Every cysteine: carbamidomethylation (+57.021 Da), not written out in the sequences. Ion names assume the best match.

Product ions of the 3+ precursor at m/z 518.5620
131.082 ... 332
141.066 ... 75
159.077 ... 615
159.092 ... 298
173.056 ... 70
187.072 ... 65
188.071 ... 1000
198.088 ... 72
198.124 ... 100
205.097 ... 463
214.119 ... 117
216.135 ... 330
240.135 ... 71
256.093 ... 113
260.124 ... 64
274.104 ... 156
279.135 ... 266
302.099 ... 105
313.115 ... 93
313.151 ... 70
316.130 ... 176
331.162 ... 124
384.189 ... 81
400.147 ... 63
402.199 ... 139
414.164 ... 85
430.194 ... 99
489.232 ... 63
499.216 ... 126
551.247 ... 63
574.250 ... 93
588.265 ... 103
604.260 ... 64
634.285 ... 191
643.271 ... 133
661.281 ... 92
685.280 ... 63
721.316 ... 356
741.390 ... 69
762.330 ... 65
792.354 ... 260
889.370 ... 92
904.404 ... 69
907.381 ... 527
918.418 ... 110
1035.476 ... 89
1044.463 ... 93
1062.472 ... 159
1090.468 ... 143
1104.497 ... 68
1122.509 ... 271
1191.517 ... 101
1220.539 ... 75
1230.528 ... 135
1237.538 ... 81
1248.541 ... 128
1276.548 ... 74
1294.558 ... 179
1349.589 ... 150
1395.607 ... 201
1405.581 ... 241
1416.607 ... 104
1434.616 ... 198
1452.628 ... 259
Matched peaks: 131.082 a2, 141.066 b2-H2O, 159.077 b2, 159.092 immonium W, 173.056 GD internal, 187.072 DA internal, 198.124 SK-H2O internal, 205.097 y1, 216.135 SK internal, 256.093 TGD-H2O internal, 260.124 b3, 274.104 TGD internal, 302.099 DGE internal, 313.151 DSK-H2O internal, 316.130 y2-H2O, 331.162 DSK internal, 402.199 SKDA internal, 414.164 b5-H2O, 430.194 KDGE internal, 634.285 y5, 721.316 y6, 762.330 b8, 792.354 y7, 889.370 y8-H2O, 907.381 y8, 1035.476 y9, 1104.497 y10-H2O, 1122.509 y10, 1220.539 b13, 1237.538 y11, 1276.548 y12-H2O, 1294.558 y12, 1349.589 b14, 1395.607 y13, 1434.616 y14-H2O, 1452.628 y14
Proposed peptides: {"TGTGDSKDASKDGEW": "99%"}
Modified residues: none | Chemical formula: C63H96N18O28 | Calculated monoisotopic mass: 1552.6641 Da | Bond coverage: 12 of 14 | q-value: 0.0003 | Protein: Nucleoporin p58/p45 (npp-4, Q9XWK3) | Protein positions: 201-215 | Order not shown by the fragments: K11-G13

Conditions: organism=Caenorhabditis elegans. Sample details: strain: syp-4::ha(ie29); gfp::cosa-1(meIs8); genotype: HA-tagged SYP-4, GFP-tagged COSA-1; material: meiotic nuclei from germline; time: young adult (48 hours after L1); medium: peptone-enriched nematode growth medium with E. coli OP50; treatment: bait: anti-HA antibody (SYP-4::HA); extract: anti-HA immunoprecipitation, in-gel digestion. The digestion used chymotrypsin.